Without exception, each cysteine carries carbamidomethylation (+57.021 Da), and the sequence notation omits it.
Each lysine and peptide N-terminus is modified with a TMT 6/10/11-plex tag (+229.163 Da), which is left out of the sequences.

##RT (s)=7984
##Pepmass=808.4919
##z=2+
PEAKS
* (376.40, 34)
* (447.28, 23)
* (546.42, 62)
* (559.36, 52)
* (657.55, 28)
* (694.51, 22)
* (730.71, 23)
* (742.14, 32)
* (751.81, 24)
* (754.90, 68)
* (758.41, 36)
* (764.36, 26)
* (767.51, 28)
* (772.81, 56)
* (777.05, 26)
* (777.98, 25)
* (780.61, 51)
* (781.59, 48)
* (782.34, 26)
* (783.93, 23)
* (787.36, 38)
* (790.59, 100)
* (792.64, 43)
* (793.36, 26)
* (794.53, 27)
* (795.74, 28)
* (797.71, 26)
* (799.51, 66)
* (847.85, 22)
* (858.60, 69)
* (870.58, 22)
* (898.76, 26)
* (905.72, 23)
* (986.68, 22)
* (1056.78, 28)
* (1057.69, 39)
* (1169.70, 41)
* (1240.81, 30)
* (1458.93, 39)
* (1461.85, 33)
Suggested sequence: SLEAQGLQLAK
Certainty: 99%
Modified residues: only the fixed ones; Measured neutral mass: 1614.969 Da
Matched peaks:
y(1) 376.40
y(2) 447.28
b(3) 559.36
b(5) 758.41
prec-H2O²⁺ 799.51
y(6) 858.60
y(7) 986.68
y(8) 1057.69
b(9) 1169.70
b(10) 1240.81

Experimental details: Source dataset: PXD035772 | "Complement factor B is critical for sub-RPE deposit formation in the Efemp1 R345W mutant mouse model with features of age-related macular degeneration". The sample was prepared from Mus musculus. Whole eyes minus lens; reduction, alkylation, ethanol-chloroform precipitation, trypsin digestion, TMT11 labelling, pooled, high-pH reversed-phase fractionation into 12 fractions, SPS-MS3 on Orbitrap Fusion Lumos. Proteolysis was carried out with trypsin. Fragmentation: CID; instrument: Orbitrap Fusion Lumos. The fragment scans are low resolution (about ±0.5 m/z).